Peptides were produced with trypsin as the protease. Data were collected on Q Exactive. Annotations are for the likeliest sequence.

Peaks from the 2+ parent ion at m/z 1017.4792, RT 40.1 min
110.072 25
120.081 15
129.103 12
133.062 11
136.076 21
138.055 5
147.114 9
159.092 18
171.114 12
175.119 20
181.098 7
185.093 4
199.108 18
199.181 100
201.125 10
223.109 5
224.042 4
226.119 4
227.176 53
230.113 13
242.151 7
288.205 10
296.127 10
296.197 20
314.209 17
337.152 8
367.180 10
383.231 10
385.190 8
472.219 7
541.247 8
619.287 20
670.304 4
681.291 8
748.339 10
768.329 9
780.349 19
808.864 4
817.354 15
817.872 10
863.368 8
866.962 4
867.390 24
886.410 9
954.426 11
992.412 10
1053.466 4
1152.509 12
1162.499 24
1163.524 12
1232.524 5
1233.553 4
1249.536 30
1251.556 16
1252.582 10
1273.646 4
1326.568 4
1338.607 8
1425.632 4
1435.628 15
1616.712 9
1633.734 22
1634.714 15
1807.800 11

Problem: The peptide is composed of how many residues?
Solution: Residue count: 18.

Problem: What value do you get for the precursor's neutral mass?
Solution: Neutral mass = 2 × (m/z − 1.00728) = 2032.944 Da.

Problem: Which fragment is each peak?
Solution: 110.072 (imm(H)), 133.062 (y1), 136.076 (imm(Y)), 159.092 (imm(W)), 171.114 (int(GL)), 181.098 (int(PT-H2O)), 185.093 (int(SP)), 199.108 (int(PT)), 199.181 (a2), 201.125 (int(IS)), 227.176 (b2), 296.127 (y2), 296.197 (b3-H2O), 314.209 (b3), 367.180 (int(PTW-H2O)), 383.231 (b4-H2O), 385.190 (int(PTW)), 472.219 (int(SPTW)), 619.287 (y5), 748.339 (y6), 808.864 (y14-NH3++), 817.354 (y14++), 863.368 (y7), 992.412 (y8), 1162.499 (y10), 1232.524 (y11-NH3), 1249.536 (y11), 1435.628 (y12), 1616.712 (y14-NH3), 1633.734 (y14), 1807.800 (y16)

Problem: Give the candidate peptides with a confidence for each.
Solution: IISSPTWSGLEDEHVSYN
ID confidence: firm, 99%

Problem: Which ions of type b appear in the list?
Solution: b2 and b3.